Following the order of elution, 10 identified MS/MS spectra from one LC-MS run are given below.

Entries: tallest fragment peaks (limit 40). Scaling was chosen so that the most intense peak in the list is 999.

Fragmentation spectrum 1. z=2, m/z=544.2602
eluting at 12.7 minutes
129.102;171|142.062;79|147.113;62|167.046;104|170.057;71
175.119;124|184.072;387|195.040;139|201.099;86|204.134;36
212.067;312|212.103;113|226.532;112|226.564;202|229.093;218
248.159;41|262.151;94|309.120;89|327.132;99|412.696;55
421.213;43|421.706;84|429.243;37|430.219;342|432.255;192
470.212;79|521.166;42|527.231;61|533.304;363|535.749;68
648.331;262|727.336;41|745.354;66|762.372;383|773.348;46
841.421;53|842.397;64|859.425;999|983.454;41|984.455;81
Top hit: NNPNDTGLSR 0.99
Mods: none
Intensity explained: 68%
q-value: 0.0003
Measured neutral mass: 1086.506 Da
Stretches of unproven order: G7-L8
What each peak is:
129.102;171 = none|142.062;79 = none|147.113;62 = none|167.046;104 = none|170.057;71 = none
175.119;124 = y1|184.072;387 = none|195.040;139 = none|201.099;86 = a2|204.134;36 = none
212.067;312 = b2-NH3|212.103;113 = int(NP)|226.532;112 = none|226.564;202 = none|229.093;218 = b2
248.159;41 = none|262.151;94 = y2|309.120;89 = b3-NH3|327.132;99 = int(PND)|412.696;55 = none
421.213;43 = y8-H2O++|421.706;84 = y8-NH3++|429.243;37 = none|430.219;342 = y8++|432.255;192 = y4
470.212;79 = none|521.166;42 = none|527.231;61 = none|533.304;363 = y5|535.749;68 = precursor-NH3++
648.331;262 = y6|727.336;41 = none|745.354;66 = y7-NH3|762.372;383 = y7|773.348;46 = none
841.421;53 = y8-H2O|842.397;64 = y8-NH3|859.425;999 = y8|983.454;41 = none|984.455;81 = none

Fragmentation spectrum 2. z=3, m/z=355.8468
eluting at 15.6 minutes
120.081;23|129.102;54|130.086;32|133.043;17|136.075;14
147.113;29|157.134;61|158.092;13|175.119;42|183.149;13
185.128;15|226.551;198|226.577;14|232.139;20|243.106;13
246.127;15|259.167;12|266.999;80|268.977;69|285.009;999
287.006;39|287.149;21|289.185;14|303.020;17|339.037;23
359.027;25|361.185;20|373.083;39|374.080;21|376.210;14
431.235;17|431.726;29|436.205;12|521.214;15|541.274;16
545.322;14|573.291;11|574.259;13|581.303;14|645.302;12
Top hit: FRQLC[Carbamidomethyl]EGR 0.90
Mods: carbamidomethylation on C5
Intensity explained: 9%
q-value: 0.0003
Measured neutral mass: 1064.519 Da
Stretches of unproven order: F1-L4
What each peak is:
120.081;23 = Imm-F|129.102;54 = none|130.086;32 = none|133.043;17 = Imm-C(cam)|136.075;14 = none
147.113;29 = none|157.134;61 = none|158.092;13 = y1-NH3|175.119;42 = y1|183.149;13 = none
185.128;15 = none|226.551;198 = none|226.577;14 = none|232.139;20 = y2|243.106;13 = none
246.127;15 = none|259.167;12 = none|266.999;80 = none|268.977;69 = none|285.009;999 = none
287.006;39 = none|287.149;21 = b2-NH3|289.185;14 = none|303.020;17 = none|339.037;23 = none
359.027;25 = none|361.185;20 = y3|373.083;39 = none|374.080;21 = none|376.210;14 = none
431.235;17 = none|431.726;29 = none|436.205;12 = none|521.214;15 = y4|541.274;16 = none
545.322;14 = b4|573.291;11 = none|574.259;13 = none|581.303;14 = none|645.302;12 = none

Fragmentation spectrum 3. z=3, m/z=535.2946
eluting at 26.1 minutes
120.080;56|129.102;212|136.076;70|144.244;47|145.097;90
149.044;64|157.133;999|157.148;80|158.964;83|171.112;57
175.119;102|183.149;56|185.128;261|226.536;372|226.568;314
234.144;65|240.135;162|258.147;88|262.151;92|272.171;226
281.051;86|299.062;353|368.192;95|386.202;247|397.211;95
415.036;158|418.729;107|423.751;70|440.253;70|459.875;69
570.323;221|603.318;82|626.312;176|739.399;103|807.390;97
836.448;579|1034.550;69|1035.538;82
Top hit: AIEKQPTPLTQYSK 0.99
Mods: none
Intensity explained: 58%
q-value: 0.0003
Measured neutral mass: 1602.862 Da
Stretches of unproven order: A1-I2, E3-Q5, P6-T7, T10-Q11, S13-K14
What each peak is:
120.080;56 = none|129.102;212 = y1-H2O|136.076;70 = Imm-Y|144.244;47 = none|145.097;90 = none
149.044;64 = none|157.133;999 = a2|157.148;80 = none|158.964;83 = none|171.112;57 = none
175.119;102 = none|183.149;56 = none|185.128;261 = b2|226.536;372 = none|226.568;314 = none
234.144;65 = y2|240.135;162 = int(EK-H2O)|258.147;88 = int(EK)|262.151;92 = none|272.171;226 = none
281.051;86 = none|299.062;353 = none|368.192;95 = int(EKQ-H2O)|386.202;247 = int(EKQ)|397.211;95 = y3
415.036;158 = none|418.729;107 = y7++|423.751;70 = none|440.253;70 = int(PLTQ)|459.875;69 = none
570.323;221 = b5|603.318;82 = none|626.312;176 = y5|739.399;103 = y6|807.390;97 = none
836.448;579 = y7|1034.550;69 = y9|1035.538;82 = none

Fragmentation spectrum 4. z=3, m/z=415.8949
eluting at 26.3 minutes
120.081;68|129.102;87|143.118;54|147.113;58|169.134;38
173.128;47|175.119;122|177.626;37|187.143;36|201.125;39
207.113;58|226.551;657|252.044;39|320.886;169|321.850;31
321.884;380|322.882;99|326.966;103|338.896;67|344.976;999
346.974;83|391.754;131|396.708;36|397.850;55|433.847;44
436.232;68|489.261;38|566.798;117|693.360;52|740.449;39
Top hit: IDRPAGTVNFR 0.90
Mods: none
Intensity explained: 12%
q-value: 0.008
Measured neutral mass: 1244.663 Da
Stretches of unproven order: D2-A5, G6-V8, N9-F10
What each peak is:
120.081;68 = Imm-F|129.102;87 = none|143.118;54 = none|147.113;58 = none|169.134;38 = none
173.128;47 = none|175.119;122 = y1|177.626;37 = none|187.143;36 = none|201.125;39 = a2
207.113;58 = none|226.551;657 = none|252.044;39 = none|320.886;169 = none|321.850;31 = none
321.884;380 = none|322.882;99 = none|326.966;103 = none|338.896;67 = none|344.976;999 = none
346.974;83 = none|391.754;131 = none|396.708;36 = none|397.850;55 = none|433.847;44 = none
436.232;68 = y3|489.261;38 = none|566.798;117 = y10++|693.360;52 = y6|740.449;39 = none

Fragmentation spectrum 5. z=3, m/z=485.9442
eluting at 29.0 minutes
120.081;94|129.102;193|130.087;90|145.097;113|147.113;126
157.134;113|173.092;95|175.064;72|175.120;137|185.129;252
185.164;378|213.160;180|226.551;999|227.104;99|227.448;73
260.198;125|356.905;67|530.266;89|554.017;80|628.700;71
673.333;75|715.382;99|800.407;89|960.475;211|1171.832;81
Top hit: LVIAVGSTSSTHGVK 0.90
Mods: none
Intensity explained: 29%
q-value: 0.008
Measured neutral mass: 1454.811 Da
Stretches of unproven order: L1-V2, I3-V5, G6-V14
What each peak is:
120.081;94 = none|129.102;193 = y1-H2O|130.087;90 = y1-NH3|145.097;113 = none|147.113;126 = y1
157.134;113 = none|173.092;95 = none|175.064;72 = none|175.120;137 = none|185.129;252 = none
185.164;378 = a2|213.160;180 = b2|226.551;999 = none|227.104;99 = none|227.448;73 = none
260.198;125 = none|356.905;67 = none|530.266;89 = none|554.017;80 = none|628.700;71 = none
673.333;75 = none|715.382;99 = none|800.407;89 = none|960.475;211 = y10|1171.832;81 = none

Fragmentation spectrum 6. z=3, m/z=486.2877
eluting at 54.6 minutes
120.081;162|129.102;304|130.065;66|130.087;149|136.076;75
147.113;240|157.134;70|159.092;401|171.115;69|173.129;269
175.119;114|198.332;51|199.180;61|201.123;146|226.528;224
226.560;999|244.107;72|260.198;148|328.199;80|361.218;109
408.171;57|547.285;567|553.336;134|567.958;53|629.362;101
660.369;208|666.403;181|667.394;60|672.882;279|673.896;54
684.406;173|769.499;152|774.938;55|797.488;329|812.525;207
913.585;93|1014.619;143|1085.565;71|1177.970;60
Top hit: IVRDLSLLGESVR 0.90
Mods: none
Intensity explained: 24%
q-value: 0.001
Measured neutral mass: 1455.841 Da
Stretches of unproven order: I1-S6, G9-E10, S11-V12
What each peak is:
120.081;162 = none|129.102;304 = none|130.065;66 = none|130.087;149 = none|136.076;75 = none
147.113;240 = none|157.134;70 = none|159.092;401 = none|171.115;69 = none|173.129;269 = none
175.119;114 = y1|198.332;51 = none|199.180;61 = none|201.123;146 = none|226.528;224 = none
226.560;999 = none|244.107;72 = none|260.198;148 = none|328.199;80 = none|361.218;109 = y3
408.171;57 = none|547.285;567 = y5|553.336;134 = none|567.958;53 = none|629.362;101 = none
660.369;208 = y6|666.403;181 = none|667.394;60 = none|672.882;279 = none|673.896;54 = none
684.406;173 = b6|769.499;152 = a7|774.938;55 = none|797.488;329 = b7|812.525;207 = none
913.585;93 = none|1014.619;143 = none|1085.565;71 = none|1177.970;60 = none

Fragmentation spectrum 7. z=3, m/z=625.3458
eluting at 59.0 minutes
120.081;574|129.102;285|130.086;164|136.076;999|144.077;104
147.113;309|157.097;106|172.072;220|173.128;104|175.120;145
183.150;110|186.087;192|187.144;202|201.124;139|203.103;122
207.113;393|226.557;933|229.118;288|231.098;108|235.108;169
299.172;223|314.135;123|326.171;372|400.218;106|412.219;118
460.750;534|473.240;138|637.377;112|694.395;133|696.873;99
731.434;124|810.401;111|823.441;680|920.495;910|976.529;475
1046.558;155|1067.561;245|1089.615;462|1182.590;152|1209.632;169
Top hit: NGTTLNAIIGEDKTLSVK 0.90
Mods: none
Intensity explained: 20%
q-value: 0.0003
Measured neutral mass: 1873.016 Da
Stretches of unproven order: N1-G2, T3-L5, A7-I8, G10-V17
What each peak is:
120.081;574 = none|129.102;285 = y1-H2O|130.086;164 = y1-NH3|136.076;999 = none|144.077;104 = a2
147.113;309 = y1|157.097;106 = none|172.072;220 = b2|173.128;104 = none|175.120;145 = none
183.150;110 = none|186.087;192 = none|187.144;202 = none|201.124;139 = none|203.103;122 = none
207.113;393 = none|226.557;933 = none|229.118;288 = none|231.098;108 = none|235.108;169 = none
299.172;223 = none|314.135;123 = none|326.171;372 = none|400.218;106 = none|412.219;118 = none
460.750;534 = none|473.240;138 = none|637.377;112 = y12++|694.395;133 = y13++|696.873;99 = none
731.434;124 = none|810.401;111 = none|823.441;680 = none|920.495;910 = none|976.529;475 = y9
1046.558;155 = none|1067.561;245 = none|1089.615;462 = y10|1182.590;152 = none|1209.632;169 = none
Likely also present: LDAGQPLDFPPETAHIR, charge 3, m/z 626.32; its peaks: 175.120 y1, 229.118 b2, 810.401 b8, 823.441 y7, 920.495 y8, 1067.561 y9, 1182.590 y10

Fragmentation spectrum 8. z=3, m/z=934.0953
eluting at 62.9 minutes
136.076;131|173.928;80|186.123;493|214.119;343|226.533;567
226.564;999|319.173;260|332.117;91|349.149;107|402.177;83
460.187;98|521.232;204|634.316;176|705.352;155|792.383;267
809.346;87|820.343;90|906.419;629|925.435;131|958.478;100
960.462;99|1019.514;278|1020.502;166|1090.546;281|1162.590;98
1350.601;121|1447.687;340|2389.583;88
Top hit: NVMDYGAKGDGVTDDTAAINSAISDGSR 0.90
Mods: none
Intensity explained: 52%
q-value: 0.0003
Measured neutral mass: 2799.264 Da
Stretches of unproven order: N1-V2, M3-D4, Y5-T16, S24-D25, G26-R28
What each peak is:
136.076;131 = Imm-Y|173.928;80 = none|186.123;493 = a2|214.119;343 = b2|226.533;567 = none
226.564;999 = none|319.173;260 = y3|332.117;91 = none|349.149;107 = none|402.177;83 = none
460.187;98 = b4|521.232;204 = y5|634.316;176 = y6|705.352;155 = y7|792.383;267 = y8
809.346;87 = none|820.343;90 = b16++|906.419;629 = y9|925.435;131 = none|958.478;100 = none
960.462;99 = none|1019.514;278 = y10|1020.502;166 = none|1090.546;281 = y11|1162.590;98 = none
1350.601;121 = none|1447.687;340 = none|2389.583;88 = none

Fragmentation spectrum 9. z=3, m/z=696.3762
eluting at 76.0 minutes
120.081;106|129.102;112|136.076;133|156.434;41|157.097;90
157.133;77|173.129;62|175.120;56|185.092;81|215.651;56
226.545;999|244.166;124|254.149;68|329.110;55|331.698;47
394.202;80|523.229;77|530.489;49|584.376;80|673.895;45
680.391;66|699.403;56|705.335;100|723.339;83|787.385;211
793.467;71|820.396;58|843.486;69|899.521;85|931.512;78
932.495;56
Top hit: EAHNALSPPSAISLDGLGLPK 0.90
Mods: none
Intensity explained: 24%
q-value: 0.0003
Measured neutral mass: 2086.107 Da
Stretches of unproven order: E1-A5, L6-S7, P9-I12, S13-L14, G16-L19, P20-K21
What each peak is:
120.081;106 = none|129.102;112 = y1-H2O|136.076;133 = none|156.434;41 = none|157.097;90 = none
157.133;77 = none|173.129;62 = none|175.120;56 = none|185.092;81 = none|215.651;56 = none
226.545;999 = none|244.166;124 = y2|254.149;68 = none|329.110;55 = none|331.698;47 = none
394.202;80 = none|523.229;77 = b5|530.489;49 = none|584.376;80 = y6|673.895;45 = y14-H2O++
680.391;66 = none|699.403;56 = y7|705.335;100 = b7-H2O|723.339;83 = b7|787.385;211 = none
793.467;71 = none|820.396;58 = b8|843.486;69 = none|899.521;85 = y9|931.512;78 = none
932.495;56 = none

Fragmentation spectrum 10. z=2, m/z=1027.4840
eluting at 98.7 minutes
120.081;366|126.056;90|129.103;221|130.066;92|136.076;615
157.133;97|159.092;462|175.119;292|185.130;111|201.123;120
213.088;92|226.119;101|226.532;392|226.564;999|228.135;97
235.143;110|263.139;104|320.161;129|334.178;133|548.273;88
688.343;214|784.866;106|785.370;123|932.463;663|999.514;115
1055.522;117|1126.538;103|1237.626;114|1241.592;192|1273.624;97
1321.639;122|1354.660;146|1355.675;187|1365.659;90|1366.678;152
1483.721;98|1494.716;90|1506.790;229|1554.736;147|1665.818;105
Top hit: NAWQAEIDAAAEFSDFLR 0.90
Mods: none
Intensity explained: 24%
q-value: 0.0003
Measured neutral mass: 2052.953 Da
Stretches of unproven order: N1-Q4, A10-L17
What each peak is:
120.081;366 = Imm-F|126.056;90 = none|129.103;221 = none|130.066;92 = none|136.076;615 = none
157.133;97 = none|159.092;462 = Imm-W|175.119;292 = y1|185.130;111 = none|201.123;120 = none
213.088;92 = none|226.119;101 = none|226.532;392 = none|226.564;999 = none|228.135;97 = none
235.143;110 = none|263.139;104 = none|320.161;129 = none|334.178;133 = none|548.273;88 = none
688.343;214 = none|784.866;106 = none|785.370;123 = none|932.463;663 = none|999.514;115 = none
1055.522;117 = y9|1126.538;103 = y10|1237.626;114 = none|1241.592;192 = y11|1273.624;97 = none
1321.639;122 = none|1354.660;146 = y12|1355.675;187 = none|1365.659;90 = none|1366.678;152 = none
1483.721;98 = y13|1494.716;90 = none|1506.790;229 = none|1554.736;147 = y14|1665.818;105 = none

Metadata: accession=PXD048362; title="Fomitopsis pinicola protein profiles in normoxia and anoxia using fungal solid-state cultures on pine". Organism: Fomitopsis pinicola. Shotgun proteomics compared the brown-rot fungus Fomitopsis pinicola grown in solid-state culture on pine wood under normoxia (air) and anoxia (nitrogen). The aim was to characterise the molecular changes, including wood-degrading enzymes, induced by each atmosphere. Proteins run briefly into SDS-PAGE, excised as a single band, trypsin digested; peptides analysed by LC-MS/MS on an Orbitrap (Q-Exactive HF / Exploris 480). enzyme=trypsin. Spectrometer: Orbitrap Exploris 480.